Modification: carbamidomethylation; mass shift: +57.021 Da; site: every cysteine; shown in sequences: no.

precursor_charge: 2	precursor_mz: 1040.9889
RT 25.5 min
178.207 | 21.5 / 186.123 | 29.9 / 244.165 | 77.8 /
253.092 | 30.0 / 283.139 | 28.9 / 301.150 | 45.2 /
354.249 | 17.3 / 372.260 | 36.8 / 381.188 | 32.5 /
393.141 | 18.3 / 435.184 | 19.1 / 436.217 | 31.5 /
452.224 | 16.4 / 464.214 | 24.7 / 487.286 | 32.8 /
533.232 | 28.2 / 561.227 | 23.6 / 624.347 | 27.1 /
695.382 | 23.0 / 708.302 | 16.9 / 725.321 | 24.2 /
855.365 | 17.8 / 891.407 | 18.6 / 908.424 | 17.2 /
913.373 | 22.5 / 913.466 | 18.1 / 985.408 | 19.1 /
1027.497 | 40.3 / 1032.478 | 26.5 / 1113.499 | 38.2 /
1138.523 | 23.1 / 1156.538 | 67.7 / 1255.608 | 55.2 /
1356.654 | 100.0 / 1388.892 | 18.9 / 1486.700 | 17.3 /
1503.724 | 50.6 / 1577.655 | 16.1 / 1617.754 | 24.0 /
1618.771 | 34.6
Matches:
  GKDYNFTVENMSAHDKPK (99%)
Molecular formula: C90H137N25O30S; Calculated monoisotopic mass: 2079.9684 Da; Precursor error: -2.5 ppm; Backbone bonds with an ion: 13 of 17; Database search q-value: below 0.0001; Protein: Outermembrane protein (Fjoh_3514, A5FE38); Taxon: Flavobacterium johnsoniae
Peak assignments:
244.17  y_2
372.26  y_3
487.29  y_4
624.35  y_5
695.38  y_6
1027.50  y_9
1156.54  y_10
1255.61  y_11
1356.65  y_12
1503.72  y_13
1617.75  y_14
186.12  b_2
301.15  b_3
464.21  b_4
725.32  b_6
855.37  b_15++
354.25  y_3-H2O
1138.52  y_10-H2O
1486.70  y_13-NH3
283.14  b_3-H2O
561.23  b_5-NH3
708.30  b_6-NH3
1577.66  b_14-NH3
436.22  a_4
1032.48  precursor-NH3++
253.09  HD internal
381.19  HDK internal
393.14  DYN internal
452.22  AHDK internal
1618.77  y_14 isotope

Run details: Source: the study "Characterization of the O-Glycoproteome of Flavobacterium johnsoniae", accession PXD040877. Sample: Flavobacterium johnsoniae UW101. Protease used: trypsin. Instrument | Orbitrap Fusion Lumos.